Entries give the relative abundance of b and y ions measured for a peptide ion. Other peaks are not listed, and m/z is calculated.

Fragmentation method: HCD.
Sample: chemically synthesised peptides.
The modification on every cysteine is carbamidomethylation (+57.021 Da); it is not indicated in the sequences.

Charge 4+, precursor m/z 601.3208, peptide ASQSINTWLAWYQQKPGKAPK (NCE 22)
147.1128 (0.01) = y1
159.0764 (0.11) = b2
244.1656 (0.01) = y2
287.1350 (0.03) = b3
299.1896 (0.01) = y6^2
315.2027 (0.01) = y3
363.2371 (0.01) = y7^2
374.1670 (0.03) = b4
382.2206 (0.01) = y10^3
427.2664 (0.01) = y8^2
444.2471 (0.04) = y11^3
467.9261 (0.06) = y12^3
487.2511 (0.04) = b5
491.2956 (0.02) = y9^2
505.6208 (0.07) = y13^3
567.6472 (0.04) = y14^3
572.8273 (0.12) = y10^2
601.3298 (1.00) = y15^3
639.3441 (0.05) = y16^3
665.8669 (0.23) = y11^2
677.0388 (0.04) = y17^3
701.3855 (0.56) = y12^2
706.0494 (0.14) = y18^3
748.7357 (0.10) = y19^3
757.9276 (0.38) = y13^2
777.7463 (0.02) = y20^3
850.9672 (0.05) = y14^2
888.4210 (0.04) = b8
901.4910 (0.02) = y15^2
958.5125 (0.03) = y16^2
1001.5051 (0.01) = b9
1015.0545 (0.01) = y17^2
1072.5422 (0.01) = b10

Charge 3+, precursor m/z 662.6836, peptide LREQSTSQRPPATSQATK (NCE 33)
147.1128 (0.48) = y1
248.1605 (0.67) = y2
450.7429 (0.18) = y9^2
543.7861 (0.48) = b9^2
726.8813 (0.26) = b13^2
770.3973 (0.21) = b14^2
834.4266 (0.76) = b15^2
869.9452 (1.00) = b16^2
900.4785 (0.31) = y9
920.4690 (0.72) = b17^2

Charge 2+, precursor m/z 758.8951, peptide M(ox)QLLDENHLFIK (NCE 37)
147.1128 (0.37) = y1
260.1969 (0.24) = y2
276.1013 (1.00) = b2
389.1853 (0.69) = b3
407.2653 (0.26) = y3
450.7505 (0.02) = y7^2
499.2240 (0.08) = b8^2
502.2694 (0.02) = b4
520.3494 (0.22) = y4
564.8060 (0.02) = y9^2
617.2963 (0.02) = b5
657.4083 (0.11) = y5
771.4512 (0.09) = y6
860.3818 (0.05) = b7
900.4938 (0.12) = y7
1015.5208 (0.22) = y8
1128.6047 (0.22) = y9
1241.6888 (0.13) = y10

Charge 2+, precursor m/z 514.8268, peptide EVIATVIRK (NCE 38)
147.1128 (0.09) = y1
229.1183 (0.42) = b2
303.2139 (0.05) = y2
308.7107 (0.04) = y5^2
342.2024 (0.04) = b3
344.2292 (0.05) = y6^2
400.7713 (0.03) = y7^2
416.2980 (0.12) = y3
515.3664 (0.20) = y4
616.4141 (0.55) = y5
687.4512 (1.00) = y6
800.5353 (0.59) = y7
882.5407 (0.01) = b8
899.6036 (0.02) = y8

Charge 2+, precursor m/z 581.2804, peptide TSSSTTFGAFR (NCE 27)
175.1190 (0.31) = y1
189.0870 (0.93) = b2
276.1190 (0.11) = b3
322.1874 (0.19) = y2
349.6847 (0.05) = y6^2
363.1510 (0.12) = b4
393.2245 (0.08) = y3
450.2459 (0.80) = y4
464.1987 (0.07) = b5
487.2405 (0.16) = y9^2
530.7565 (0.08) = y10^2
597.3143 (0.95) = y5
698.3621 (1.00) = y6
799.4097 (0.79) = y7
886.4418 (0.69) = y8
973.4738 (0.98) = y9
1060.5059 (0.11) = y10

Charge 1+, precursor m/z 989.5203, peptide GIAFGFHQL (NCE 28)
242.1499 (0.13) = b3
260.1605 (0.08) = y2
389.2183 (0.02) = b4
397.2194 (1.00) = y3
446.2398 (0.06) = b5
544.2878 (0.14) = y4
593.3082 (0.09) = b6
601.3093 (0.28) = y5
730.3671 (0.92) = b7
748.3777 (0.38) = y6
819.4148 (0.34) = y7
858.4257 (0.79) = b8

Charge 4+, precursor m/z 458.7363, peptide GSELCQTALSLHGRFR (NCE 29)
145.0608 (0.10) = b2
175.1190 (0.05) = y1
268.1586 (0.02) = y4^2
274.1034 (0.07) = b3
322.1874 (0.01) = y2
336.6881 (0.07) = y5^2
387.1874 (0.07) = b4
393.2301 (0.10) = y6^2
436.7461 (0.57) = y7^2
482.5858 (0.09) = y12^3
493.2881 (1.00) = y8^2
528.8067 (0.77) = y9^2
535.3099 (0.02) = y4
547.2181 (0.03) = b5
579.3306 (0.55) = y10^2
643.3598 (0.28) = y11^2
672.3688 (0.03) = y5
675.2767 (0.01) = b6
723.3751 (0.16) = y12^2
776.3243 (0.01) = b7

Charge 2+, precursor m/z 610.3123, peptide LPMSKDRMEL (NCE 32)
211.1441 (0.10) = b2
505.2439 (0.12) = y8^2
544.7650 (0.14) = b9^2
553.7703 (1.00) = y9^2
663.3130 (0.11) = y5
791.4080 (0.12) = y6
878.4400 (0.66) = y7
1009.4805 (0.50) = y8
1106.5333 (0.14) = y9

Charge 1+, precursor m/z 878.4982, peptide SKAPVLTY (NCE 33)
182.0812 (0.06) = y1
216.1343 (0.21) = b2
283.1288 (0.18) = y2
287.1714 (0.24) = b3
384.2242 (0.06) = b4
396.2129 (0.20) = y3
483.2926 (0.37) = b5
495.2813 (0.02) = y4
592.3341 (1.00) = y5
596.3766 (0.44) = b6
663.3712 (0.22) = y6
697.4243 (0.22) = b7
791.4662 (0.02) = y7

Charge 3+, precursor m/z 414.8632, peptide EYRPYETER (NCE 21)
175.1190 (0.11) = y1
203.1082 (0.08) = y3^2
267.6295 (0.01) = y4^2
293.1132 (0.01) = b2
304.1616 (0.15) = y2
349.1612 (0.01) = y5^2
355.1689 (0.01) = b5^2
397.6876 (0.06) = y6^2
405.2092 (1.00) = y3
419.6901 (0.01) = b6^2
449.2143 (0.03) = b3
475.7382 (0.15) = y7^2
534.2518 (0.40) = y4
546.2671 (0.02) = b4
557.2698 (0.08) = y8^2
697.3151 (0.06) = y5
709.3304 (0.01) = b5
794.3679 (0.01) = y6
838.3730 (0.01) = b6

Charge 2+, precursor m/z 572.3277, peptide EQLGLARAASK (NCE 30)
147.1128 (0.24) = y1
234.1448 (0.22) = y2
258.1085 (0.73) = b2
305.1819 (0.06) = y3
358.7243 (0.02) = y7^2
371.1925 (0.09) = b3
376.2191 (0.04) = y4
387.2350 (0.08) = y8^2
428.2140 (0.03) = b4
443.7771 (0.31) = y9^2
507.8064 (0.22) = y10^2
532.3202 (0.09) = y5
541.2980 (0.04) = b5
603.3573 (0.34) = y6
716.4413 (0.17) = y7
773.4628 (1.00) = y8
839.4734 (0.03) = b8
886.5469 (0.82) = y9
910.5105 (0.14) = b9
997.5425 (0.12) = b10

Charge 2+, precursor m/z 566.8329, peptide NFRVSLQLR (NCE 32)
175.1190 (1.00) = y1
262.1186 (0.21) = b2
288.2030 (0.14) = y2
416.2616 (0.14) = y3
418.2197 (0.29) = b3
423.2350 (0.12) = b7^2
436.2773 (0.16) = y7^2
479.7771 (0.03) = b8^2
509.8115 (0.15) = y8^2
517.2881 (0.08) = b4
529.3456 (0.15) = y4
604.3202 (0.14) = b5
616.3777 (0.79) = y5
715.4461 (0.95) = y6
717.4042 (0.31) = b6
845.4628 (0.63) = b7
958.5469 (0.35) = b8